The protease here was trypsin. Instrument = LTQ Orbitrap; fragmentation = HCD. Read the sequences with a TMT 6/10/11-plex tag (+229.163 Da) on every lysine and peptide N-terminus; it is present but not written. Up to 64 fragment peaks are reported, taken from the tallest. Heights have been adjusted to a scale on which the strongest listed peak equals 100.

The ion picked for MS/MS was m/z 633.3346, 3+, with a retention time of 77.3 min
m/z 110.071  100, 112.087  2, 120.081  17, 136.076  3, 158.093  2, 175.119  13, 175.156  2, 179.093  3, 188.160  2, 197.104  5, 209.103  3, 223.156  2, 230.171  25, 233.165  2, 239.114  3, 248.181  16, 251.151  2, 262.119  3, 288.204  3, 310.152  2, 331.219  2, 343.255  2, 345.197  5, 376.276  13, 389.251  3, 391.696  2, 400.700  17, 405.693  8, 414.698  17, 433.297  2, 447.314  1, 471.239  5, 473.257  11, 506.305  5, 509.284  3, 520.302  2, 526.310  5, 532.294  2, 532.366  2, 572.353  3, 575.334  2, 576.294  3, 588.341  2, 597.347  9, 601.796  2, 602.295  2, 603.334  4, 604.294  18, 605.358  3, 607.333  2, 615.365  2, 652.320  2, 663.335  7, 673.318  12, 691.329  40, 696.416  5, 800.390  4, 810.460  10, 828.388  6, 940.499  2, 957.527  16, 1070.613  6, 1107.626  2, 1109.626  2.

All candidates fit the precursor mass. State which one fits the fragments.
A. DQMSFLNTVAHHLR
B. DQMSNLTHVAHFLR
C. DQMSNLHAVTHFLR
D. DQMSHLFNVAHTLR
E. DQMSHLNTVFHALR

DQMSHLFNVAHTLR, listed as D.

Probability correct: 99%
Peak annotations: 110.071 [Imm-H] | 112.087 [Imm-R-NH3] | 120.081 [Imm-F] | 158.093 [y1-NH3] | 175.119 [y1] | 209.103 [internal AH] | 223.156 [internal HL-CO] | 230.171 [tag ion] | 239.114 [internal HT] | 251.151 [internal HL] | 262.119 [internal FN] | 288.204 [y2] | 310.152 [internal AHT] | 345.197 [b1] | 389.251 [y3] | 405.693 [b5-H2O++] | 414.698 [b5++] | 471.239 [b6++] | 473.257 [b2] | 509.284 [y4-NH3] | 526.310 [y4] | 597.347 [y5] | 601.796 [b8++] | 602.295 [b8++ isotope] | 604.294 [b3] | 663.335 [a4] | 673.318 [b4-H2O] | 691.329 [b4] | 696.416 [y6] | 800.390 [a5] | 810.460 [y7] | 828.388 [b5] | 940.499 [y8-NH3] | 957.527 [y8] | 1070.613 [y9]